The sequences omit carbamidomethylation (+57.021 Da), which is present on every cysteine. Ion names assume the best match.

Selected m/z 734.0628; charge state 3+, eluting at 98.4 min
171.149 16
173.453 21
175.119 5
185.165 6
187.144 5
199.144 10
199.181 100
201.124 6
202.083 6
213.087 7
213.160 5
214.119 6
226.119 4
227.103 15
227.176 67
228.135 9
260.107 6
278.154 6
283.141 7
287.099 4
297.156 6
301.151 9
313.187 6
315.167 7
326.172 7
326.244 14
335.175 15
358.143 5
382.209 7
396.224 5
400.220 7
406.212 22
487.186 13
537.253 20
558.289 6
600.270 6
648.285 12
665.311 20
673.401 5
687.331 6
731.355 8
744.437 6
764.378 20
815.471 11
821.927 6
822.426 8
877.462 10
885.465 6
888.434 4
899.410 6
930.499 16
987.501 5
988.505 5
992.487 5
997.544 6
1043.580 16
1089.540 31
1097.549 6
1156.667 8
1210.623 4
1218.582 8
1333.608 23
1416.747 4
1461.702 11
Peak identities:
y2	278.154
y3	335.175
y4	406.212
y5	537.253
y6	665.311
y7	764.378
y8	877.462
y9	992.487
y10	1089.540
y11	1218.582
y12	1333.608
y13	1461.702
y13++	731.355
y16++	888.434
y18++	987.501
b2	227.176
b3	326.244
y6-NH3	648.285
a2	199.181
int. VV-CO	171.149
int. IV-CO	185.165
int. VV	199.144
int. SL	201.124
int. NS	202.083
int. PD	213.087
int. IV	213.160
int. VN	214.119
int. EP	227.103
int. VQ	228.135
int. QM	260.107
int. VNS-H2O	283.141
int. NSL-H2O	297.156
int. VNS	301.151
int. VVN	313.187
int. NSL	315.167
int. PDI	326.172
int. VVNS	400.220
Assignment: LIVVNSLKDEPDIVQMAGMK
Confidence: 0.99
Could also be: none found
Molecular formula: C96H166N24O30S2
Matched intensity: 73%
From protein: MORN repeat protein (HMPREF0397_1393, D5RDV8)
Species: Fusobacterium nucleatum
Observed mass: 2199.167 Da
Order not fixed by the main ion series: N5-L7, M19-K20
Likely co-fragmented peptide: GVNNGVPEM(ox)EIIDAAEIQKR (3+, m/z 733.71): y1 175.119, y5 673.401, y6 744.437, y7 815.471, y8 930.499, y9 1043.580, y10 1156.667

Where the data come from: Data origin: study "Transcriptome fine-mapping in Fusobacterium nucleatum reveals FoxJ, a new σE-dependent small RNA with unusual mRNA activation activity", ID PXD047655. In terms of species, the sample is from Fusobacterium nucleatum subsp. nucleatum ATCC 23726. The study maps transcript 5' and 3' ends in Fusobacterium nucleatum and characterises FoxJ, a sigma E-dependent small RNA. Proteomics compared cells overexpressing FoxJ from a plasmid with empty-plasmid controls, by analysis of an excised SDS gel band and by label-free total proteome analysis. Conditions of this sample: strain: ATCC 23726; material: cells; genome: NZ_CP028109.1. Protein cleavage by trypsin. Spectra were recorded on Orbitrap Fusion using HCD fragmentation.